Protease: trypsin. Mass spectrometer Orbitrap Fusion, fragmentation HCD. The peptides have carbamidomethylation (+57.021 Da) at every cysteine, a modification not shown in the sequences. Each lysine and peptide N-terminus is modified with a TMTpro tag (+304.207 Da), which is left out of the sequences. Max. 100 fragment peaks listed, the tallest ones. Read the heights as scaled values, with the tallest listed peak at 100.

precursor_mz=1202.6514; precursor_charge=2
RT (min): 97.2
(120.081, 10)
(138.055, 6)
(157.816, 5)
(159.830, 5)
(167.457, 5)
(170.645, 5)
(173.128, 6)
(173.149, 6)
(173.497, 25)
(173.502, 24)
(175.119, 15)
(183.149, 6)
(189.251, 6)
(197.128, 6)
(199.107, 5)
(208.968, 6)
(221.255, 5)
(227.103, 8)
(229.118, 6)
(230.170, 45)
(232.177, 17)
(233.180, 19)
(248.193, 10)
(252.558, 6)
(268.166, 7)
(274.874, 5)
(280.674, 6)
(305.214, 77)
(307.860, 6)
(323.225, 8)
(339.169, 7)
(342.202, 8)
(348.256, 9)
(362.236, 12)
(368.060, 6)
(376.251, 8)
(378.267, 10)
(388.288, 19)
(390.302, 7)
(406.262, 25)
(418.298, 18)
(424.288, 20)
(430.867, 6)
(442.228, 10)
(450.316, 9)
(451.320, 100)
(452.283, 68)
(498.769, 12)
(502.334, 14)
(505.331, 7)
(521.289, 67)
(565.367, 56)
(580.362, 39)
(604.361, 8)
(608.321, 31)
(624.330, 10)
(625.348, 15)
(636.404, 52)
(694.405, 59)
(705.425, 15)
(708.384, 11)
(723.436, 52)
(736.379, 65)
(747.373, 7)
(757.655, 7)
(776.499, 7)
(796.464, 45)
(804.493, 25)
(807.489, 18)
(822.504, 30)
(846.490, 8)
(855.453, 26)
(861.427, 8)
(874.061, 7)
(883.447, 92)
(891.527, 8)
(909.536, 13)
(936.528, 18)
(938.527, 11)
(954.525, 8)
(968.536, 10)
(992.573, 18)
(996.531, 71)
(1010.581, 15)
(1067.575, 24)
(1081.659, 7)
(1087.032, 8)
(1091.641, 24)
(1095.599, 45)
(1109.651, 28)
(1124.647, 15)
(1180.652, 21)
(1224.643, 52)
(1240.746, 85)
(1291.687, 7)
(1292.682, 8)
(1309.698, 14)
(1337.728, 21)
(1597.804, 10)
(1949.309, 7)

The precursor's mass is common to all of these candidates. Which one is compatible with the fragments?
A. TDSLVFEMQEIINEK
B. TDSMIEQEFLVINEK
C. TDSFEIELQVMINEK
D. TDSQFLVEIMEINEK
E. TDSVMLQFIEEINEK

Answer: D
b and y ions that find a matching peak: 8 for A, 8 for B, 9 for C, 18 for D and 9 for E.

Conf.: 0.99
Ions assigned: 120.081 (imm(F)); 305.214 (whole tag); 342.202 (int LVE); 378.267 (a1); 406.262 (b1); 451.320 (y1); 521.289 (b2); 580.362 (y2); 608.321 (b3); 694.405 (y3); 708.384 (a4); 736.379 (b4); 807.489 (y4); 855.453 (a5); 883.447 (b5); 936.528 (y5); 968.536 (a6); 996.531 (b6); 1067.575 (y6); 1095.599 (b7); 1180.652 (y7); 1224.643 (b8); 1291.687 (y8-H2O); 1292.682 (y8-NH3); 1309.698 (y8); 1337.728 (b9); 1597.804 (b11)